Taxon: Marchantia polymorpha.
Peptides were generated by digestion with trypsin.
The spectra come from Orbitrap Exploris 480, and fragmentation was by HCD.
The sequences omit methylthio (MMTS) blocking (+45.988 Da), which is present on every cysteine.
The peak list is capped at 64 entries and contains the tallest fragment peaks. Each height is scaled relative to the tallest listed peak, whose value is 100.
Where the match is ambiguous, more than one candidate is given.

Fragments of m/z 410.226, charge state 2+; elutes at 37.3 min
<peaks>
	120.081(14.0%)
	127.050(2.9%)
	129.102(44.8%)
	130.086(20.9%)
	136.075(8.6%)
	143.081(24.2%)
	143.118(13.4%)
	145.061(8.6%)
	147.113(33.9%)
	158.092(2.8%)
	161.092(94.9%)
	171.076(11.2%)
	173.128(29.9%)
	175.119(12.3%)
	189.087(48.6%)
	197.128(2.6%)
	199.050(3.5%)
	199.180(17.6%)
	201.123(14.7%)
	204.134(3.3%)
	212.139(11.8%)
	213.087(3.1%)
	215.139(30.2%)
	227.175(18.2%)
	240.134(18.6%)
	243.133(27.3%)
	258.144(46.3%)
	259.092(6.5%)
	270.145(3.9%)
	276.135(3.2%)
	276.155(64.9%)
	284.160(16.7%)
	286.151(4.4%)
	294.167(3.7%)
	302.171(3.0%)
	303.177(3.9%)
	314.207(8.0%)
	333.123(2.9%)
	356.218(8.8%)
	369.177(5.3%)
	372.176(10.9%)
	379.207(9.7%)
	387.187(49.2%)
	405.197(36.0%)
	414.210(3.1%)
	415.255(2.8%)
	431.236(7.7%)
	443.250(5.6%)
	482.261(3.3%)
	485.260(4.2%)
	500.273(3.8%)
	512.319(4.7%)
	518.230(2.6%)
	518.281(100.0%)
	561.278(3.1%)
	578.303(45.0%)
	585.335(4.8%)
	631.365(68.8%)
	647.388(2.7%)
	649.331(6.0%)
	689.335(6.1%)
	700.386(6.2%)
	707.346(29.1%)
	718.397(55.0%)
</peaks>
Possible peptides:
1. TSILEEK, probability 99%
Modified residues: none
Theoretical neutral mass: 818.4385 Da
Explained intensity: 76%
Bonds covered: 6 of 6
Protein's organism: Marchantia polymorpha
Precursor neutral mass: 818.437 Da
Order not shown by the fragments: none
Assigned peaks: 518.281 y4 | 161.092 a2 | 631.365 y5 | 276.155 y2 | 718.397 y6 | 387.187 y3-H2O | 189.087 b2 | 258.144 y2-H2O | 129.102 y1-H2O | 405.197 y3 | 147.113 y1 | 215.139 int LE-CO | 173.128 int SI-CO | 243.133 int LE | 130.086 y1-NH3 | 227.175 int IL | 199.180 int IL-CO | 284.160 b3-H2O | 201.123 int SI | 171.076 b2-H2O | 372.176 int LEE | 356.218 int ILE | 314.207 int SIL | 259.092 int EE | 700.386 y6-H2O | 443.250 int SILE | 485.260 int ILEE | 500.273 y4-H2O | 302.171 b3 | 415.255 b4